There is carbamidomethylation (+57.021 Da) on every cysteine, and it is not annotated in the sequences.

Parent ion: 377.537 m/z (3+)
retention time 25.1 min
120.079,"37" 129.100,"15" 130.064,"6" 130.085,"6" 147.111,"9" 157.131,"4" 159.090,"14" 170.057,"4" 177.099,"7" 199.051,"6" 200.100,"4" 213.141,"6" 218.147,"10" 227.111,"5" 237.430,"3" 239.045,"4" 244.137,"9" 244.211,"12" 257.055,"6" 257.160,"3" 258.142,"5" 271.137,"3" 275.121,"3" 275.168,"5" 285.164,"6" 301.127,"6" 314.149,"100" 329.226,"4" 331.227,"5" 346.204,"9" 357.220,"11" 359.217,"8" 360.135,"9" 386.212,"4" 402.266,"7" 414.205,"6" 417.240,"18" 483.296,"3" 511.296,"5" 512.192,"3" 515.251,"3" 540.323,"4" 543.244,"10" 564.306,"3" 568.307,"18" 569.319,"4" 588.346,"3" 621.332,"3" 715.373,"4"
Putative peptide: RQEEWALAK, 99%
Modifications: none
Matched intensity: 23%
Bonds covered: 7 of 8
Measured neutral mass: 1129.589 Da
Order taken from the database: R1-Q2
Fragment matches:
ion	m/z
y1-H2O	129.100
y1-NH3	130.085
y1	147.111
immonium W	159.090
y2	218.147
b2	285.164
y3	331.227
a3	386.212
y4	402.266
b3	414.205
a4	515.251
b4	543.244
y5	588.346
Probably mixed in: SRLPGGFAAQK (3+), giving b2 244.137, y2 275.168, y3 346.204, b3 357.220, y4 417.240, y5 564.306, y6 621.332

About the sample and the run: The sample was prepared from Arabidopsis thaliana. The digest was prepared with trypsin. How were the spectra acquired? On Orbitrap Exploris 480, using HCD.